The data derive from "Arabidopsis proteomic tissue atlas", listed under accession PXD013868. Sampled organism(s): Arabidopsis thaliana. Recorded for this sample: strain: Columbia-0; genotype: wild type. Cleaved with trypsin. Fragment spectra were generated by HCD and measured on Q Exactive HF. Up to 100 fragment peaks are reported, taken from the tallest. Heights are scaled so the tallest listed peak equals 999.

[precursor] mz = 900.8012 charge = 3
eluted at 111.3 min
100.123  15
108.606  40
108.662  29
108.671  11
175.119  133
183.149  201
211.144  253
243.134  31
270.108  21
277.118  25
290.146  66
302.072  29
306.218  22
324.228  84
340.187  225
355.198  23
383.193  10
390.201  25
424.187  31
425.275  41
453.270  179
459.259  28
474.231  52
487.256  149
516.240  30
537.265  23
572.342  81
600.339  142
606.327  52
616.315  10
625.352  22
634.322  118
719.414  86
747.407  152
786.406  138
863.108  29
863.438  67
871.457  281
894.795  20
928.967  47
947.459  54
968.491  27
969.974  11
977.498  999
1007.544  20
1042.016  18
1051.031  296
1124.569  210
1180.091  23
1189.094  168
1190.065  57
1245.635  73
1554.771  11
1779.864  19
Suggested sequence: LPIEFFPDGIPVTIVDTSSRPEDR [99%]
Precursor error: +0.4 ppm; Matched intensity: 92%; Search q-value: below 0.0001; Order not shown by the fragments: G9-I10, P11-D16, T17-R20, P21-E22
Ion assignments:
y1 175.119
y2 290.146
y4 516.240
y8 947.459
y8(2+) 474.231
y14(2+) 786.406
y16(2+) 871.457
y17(2+) 928.967
y18(2+) 977.498
y19(2+) 1051.031
y20(2+) 1124.569
y21(2+) 1189.094
y22(2+) 1245.635
y23(3+) 863.108
b2 211.144
b3 324.228
b4 453.270
b5 600.339
b6 747.407
y14-NH3 1554.771
y18-H2O(2+) 968.491
y21-H2O(2+) 1180.091
b3-H2O 306.218
a2 183.149
a4 425.275
a5 572.342
a6 719.414
precursor-H2O(3+) 894.795
int(IE) 243.134
int(PDG) 270.108
int(EF) 277.118
int(PIE) 340.187
int(PDGI) 383.193
int(IEF) 390.201
int(EFF) 424.187
int(PIEF) 487.256
int(PVTIVD) 625.352
int(PIEFF) 634.322
y23(3+) 13C 863.438